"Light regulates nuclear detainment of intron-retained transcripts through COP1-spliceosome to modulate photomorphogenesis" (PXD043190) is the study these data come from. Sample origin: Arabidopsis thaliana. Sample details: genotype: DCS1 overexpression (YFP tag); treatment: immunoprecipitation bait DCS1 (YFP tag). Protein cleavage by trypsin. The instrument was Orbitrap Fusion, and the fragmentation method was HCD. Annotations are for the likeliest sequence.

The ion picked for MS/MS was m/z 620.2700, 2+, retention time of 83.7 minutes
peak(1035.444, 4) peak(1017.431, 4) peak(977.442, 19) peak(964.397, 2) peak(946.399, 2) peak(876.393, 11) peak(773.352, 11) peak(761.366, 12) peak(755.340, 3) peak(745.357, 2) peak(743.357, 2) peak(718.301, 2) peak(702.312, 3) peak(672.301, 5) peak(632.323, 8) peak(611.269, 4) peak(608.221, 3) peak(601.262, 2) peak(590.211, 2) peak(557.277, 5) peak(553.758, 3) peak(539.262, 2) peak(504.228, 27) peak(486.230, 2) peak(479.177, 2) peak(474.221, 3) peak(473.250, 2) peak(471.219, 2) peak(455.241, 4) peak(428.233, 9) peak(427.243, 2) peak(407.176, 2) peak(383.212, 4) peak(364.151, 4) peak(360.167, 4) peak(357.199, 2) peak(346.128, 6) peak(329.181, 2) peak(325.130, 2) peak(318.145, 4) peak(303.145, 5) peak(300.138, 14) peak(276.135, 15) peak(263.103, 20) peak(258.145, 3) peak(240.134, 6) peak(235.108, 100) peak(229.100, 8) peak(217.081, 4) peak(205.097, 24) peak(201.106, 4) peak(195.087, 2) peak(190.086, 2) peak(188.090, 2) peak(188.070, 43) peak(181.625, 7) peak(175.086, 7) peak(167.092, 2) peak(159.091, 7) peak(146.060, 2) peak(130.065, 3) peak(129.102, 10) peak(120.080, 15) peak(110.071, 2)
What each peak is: [(205.097, "y1"), (276.135, "y2"), (407.176, "y3"), (504.228, "y4"), (632.323, "y5"), (761.366, "y6"), (876.393, "y7"), (977.442, "y8"), (263.103, "b2"), (364.151, "b3"), (479.177, "b4"), (608.221, "b5"), (1035.444, "b9"), (743.357, "y6-H2O"), (553.758, "y9-H2O 2+"), (590.211, "b5-H2O"), (718.301, "b6-H2O"), (946.399, "b8-H2O"), (1017.431, "b9-H2O"), (235.108, "a2"), (611.269, "precursor-H2O 2+"), (201.106, "internal PM-CO"), (217.081, "internal TD"), (229.100, "internal PM"), (240.134, "internal EK-H2O"), (258.145, "internal EK"), (300.138, "internal PMA"), (428.233, "internal KPMA"), (474.221, "internal TDEK"), (120.080, "imm. F"), (159.091, "imm. W")]
Assignment: DFTDEKPMAW
Estimated confidence: confident
Lower-ranked matches: none
PTMs: none
Formula: C56H78N12O18S
Precursor error: -1.9 ppm
Explained intensity: 68%
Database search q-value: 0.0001
Neutral mass: 1238.525 Da
Termini: one end was not made by the enzyme
Residues whose order the peaks leave open: D1-F2